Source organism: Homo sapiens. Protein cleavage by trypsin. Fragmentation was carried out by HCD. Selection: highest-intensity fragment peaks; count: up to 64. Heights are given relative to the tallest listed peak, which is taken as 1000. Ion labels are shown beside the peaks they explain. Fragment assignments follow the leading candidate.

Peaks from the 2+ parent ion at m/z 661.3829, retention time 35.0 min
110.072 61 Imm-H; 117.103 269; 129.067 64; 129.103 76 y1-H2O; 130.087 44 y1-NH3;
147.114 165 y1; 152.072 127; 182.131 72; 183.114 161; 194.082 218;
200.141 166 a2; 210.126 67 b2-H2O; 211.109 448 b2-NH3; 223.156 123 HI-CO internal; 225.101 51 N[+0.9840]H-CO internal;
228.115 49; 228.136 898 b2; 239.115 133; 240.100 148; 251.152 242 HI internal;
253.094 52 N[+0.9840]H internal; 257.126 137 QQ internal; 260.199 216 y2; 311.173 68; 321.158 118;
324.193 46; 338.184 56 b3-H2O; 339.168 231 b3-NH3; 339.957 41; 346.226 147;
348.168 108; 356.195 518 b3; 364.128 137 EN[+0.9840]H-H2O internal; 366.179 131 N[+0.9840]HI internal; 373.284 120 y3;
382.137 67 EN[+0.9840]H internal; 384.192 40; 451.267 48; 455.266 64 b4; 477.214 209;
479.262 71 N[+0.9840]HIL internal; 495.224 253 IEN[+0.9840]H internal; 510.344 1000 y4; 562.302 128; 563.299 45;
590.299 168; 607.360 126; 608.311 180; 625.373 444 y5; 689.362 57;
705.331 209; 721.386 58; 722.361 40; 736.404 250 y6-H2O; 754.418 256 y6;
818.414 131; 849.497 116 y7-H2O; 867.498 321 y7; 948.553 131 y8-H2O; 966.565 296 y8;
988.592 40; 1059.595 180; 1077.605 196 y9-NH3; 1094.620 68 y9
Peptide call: VQQVIEN[+0.9840]HILK 99%
Modified residues: deamidation on N7
Formula: C59H100N16O18
Error: +8.4 ppm
Bond coverage: 9 of 10
From protein: DNA-binding protein RFXANK (RFXANK, O14593)
Position in protein: 238-248